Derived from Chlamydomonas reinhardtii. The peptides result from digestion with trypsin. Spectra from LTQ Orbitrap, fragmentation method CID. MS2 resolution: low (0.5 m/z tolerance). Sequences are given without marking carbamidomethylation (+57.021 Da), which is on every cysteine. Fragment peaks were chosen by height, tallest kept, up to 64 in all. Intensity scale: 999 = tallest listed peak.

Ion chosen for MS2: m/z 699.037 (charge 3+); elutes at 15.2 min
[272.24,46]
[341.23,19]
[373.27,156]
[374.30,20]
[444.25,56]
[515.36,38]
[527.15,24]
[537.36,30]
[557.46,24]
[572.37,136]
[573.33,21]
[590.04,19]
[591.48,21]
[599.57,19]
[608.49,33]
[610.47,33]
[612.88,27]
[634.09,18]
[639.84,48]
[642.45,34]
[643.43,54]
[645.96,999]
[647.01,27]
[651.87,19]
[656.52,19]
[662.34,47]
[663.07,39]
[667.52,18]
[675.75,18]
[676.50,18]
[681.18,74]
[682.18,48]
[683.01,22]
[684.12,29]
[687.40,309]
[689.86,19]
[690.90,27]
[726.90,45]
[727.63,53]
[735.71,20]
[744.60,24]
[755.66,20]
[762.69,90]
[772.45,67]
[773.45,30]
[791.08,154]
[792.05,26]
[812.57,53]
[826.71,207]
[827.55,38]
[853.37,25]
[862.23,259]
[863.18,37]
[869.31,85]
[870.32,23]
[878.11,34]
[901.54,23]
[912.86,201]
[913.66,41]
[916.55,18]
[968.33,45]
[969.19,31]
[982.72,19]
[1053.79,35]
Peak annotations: 272.24: y2; 373.27: y3; 444.25: y4; 515.36: y5; 572.37: y6; 643.43: y7; 772.45: y8; 557.46: y13^2; 642.45: y15^2; 744.60: y17^2; 878.11: y20^2; 341.23: b4; 537.36: b6; 608.49: b7; 812.57: b9; 612.88: b15^2; 726.90: b17^2; 762.69: b18^2; 791.08: b19^2; 826.71: b20^2; 862.23: b21^2; 912.86: b22^2; 374.30: y3 M+1; 573.33: y6 M+1; 773.45: y8 M+1
Candidate: AAPTPVAGFGLAGGGVEAGAATPR
ID confidence: 99%
Alternative assignments: none found
Modified residues: none
Molecular formula: C92H147N27O29
Calculated mass: 2094.0858 Da
Bonds covered: 13 of 23
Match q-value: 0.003
Organism: Chlamydomonas reinhardtii
Precursor neutral mass: 2094.089 Da
Stretches of unproven order: A1-T4, P5-V6, G8-F9, G10-L11, A12-G15, P23-R24